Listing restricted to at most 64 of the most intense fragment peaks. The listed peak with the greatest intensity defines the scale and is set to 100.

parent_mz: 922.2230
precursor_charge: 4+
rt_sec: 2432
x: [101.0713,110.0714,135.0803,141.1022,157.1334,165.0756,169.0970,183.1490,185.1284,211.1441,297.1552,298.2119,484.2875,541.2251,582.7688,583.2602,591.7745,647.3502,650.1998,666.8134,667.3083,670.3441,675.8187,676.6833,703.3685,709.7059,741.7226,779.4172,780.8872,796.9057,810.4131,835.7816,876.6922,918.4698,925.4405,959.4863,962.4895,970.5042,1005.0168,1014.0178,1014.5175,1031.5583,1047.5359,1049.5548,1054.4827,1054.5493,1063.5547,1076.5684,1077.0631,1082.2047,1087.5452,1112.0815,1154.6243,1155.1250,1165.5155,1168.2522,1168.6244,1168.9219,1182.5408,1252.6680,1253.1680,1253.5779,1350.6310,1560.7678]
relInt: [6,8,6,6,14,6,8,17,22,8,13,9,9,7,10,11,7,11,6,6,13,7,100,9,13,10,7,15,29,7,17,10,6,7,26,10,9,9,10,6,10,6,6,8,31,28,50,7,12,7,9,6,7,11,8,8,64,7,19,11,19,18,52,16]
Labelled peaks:
675.8187 → y11++
1168.6244 → b20++
1350.6310 → y11
1063.5547 → b18++
1054.4827 → y8
780.8872 → y13++
1054.5493 → b18-H2O++
925.4405 → y7
185.1284 → b2
1253.1680 → b22++ 13C
1182.5408 → y9
1253.5779 → y10
810.4131 → y6
183.1490 → internal PL-CO
1560.7678 → y13
779.4172 → b20+++
157.1334 → a2
667.3083 → y11-NH3++
297.1552 → internal PAQ
647.3502 → y5
583.2602 → y9-NH3++
1252.6680 → b22++
959.4863 → b25+++
582.7688 → y9-H2O++
1014.5175 → b17++ 13C
1005.0168 → b17-H2O++
484.2875 → y4
298.2119 → b3
970.5042 → b16++
211.1441 → internal PL
169.0970 → internal PA
110.0714 → immonium H
1165.5155 → y9-NH3
541.2251 → internal PAQED
591.7745 → y9++
796.9057 → b13++
741.7226 → b19+++
101.0713 → immonium Q
1112.0815 → b19++
666.8134 → y11-H2O++
1047.5359 → y18++
1014.0178 → b17++
141.1022 → internal PA-CO
Proposed sequence: LALEQQQWLHAHHPLHSVPLPAQEDYYSHLK
Reliability: almost certain
Modified residues: none
Intensity explained: 82%
Bonds covered: 15 of 30
Protein: Atrophin-1 (ATN1, P54259)
Species: Homo sapiens
Neutral mass: 3684.863 Da

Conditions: The sample was prepared from Homo sapiens. The sample: strain: U2OS; material: cells; extract: SUMO-modified peptides enriched; method: Q Exactive HF, fractionated; fraction: fraction 6. Proteolysis: trypsin. Fragment ions were generated by HCD.